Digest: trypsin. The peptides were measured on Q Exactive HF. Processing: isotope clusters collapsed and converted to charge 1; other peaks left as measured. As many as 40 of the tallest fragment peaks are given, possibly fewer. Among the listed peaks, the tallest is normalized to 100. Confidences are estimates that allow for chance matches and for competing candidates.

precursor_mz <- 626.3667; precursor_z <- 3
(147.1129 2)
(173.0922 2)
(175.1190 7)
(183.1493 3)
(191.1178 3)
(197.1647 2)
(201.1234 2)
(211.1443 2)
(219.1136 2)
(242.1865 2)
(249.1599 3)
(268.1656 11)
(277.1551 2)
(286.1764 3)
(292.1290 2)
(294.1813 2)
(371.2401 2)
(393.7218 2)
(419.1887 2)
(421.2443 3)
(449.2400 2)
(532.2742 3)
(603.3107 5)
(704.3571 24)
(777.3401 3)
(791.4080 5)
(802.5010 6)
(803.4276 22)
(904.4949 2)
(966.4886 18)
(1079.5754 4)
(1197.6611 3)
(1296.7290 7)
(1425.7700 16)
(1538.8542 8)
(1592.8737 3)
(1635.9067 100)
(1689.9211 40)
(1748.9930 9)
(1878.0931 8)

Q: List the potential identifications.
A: KLPLEVTTRPIEEPVR (prob. 0.99)

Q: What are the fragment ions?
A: 175.1190 -> y1; 183.1493 -> int LP-CO; 201.1234 -> int VT; 211.1443 -> int LP; 242.1865 -> b2; 371.2401 -> y3; 1079.5754 -> y9-NH3; 1197.6611 -> y10; 1296.7290 -> y11; 1425.7700 -> y12; 1538.8542 -> y13; 1635.9067 -> y14; 1748.9930 -> y15

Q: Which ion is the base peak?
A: The identity of the m/z 1635.9067 peak is y14: the last 14 residues (PLEVTTRPIEEPVR), charge 1+.

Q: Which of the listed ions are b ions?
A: b2.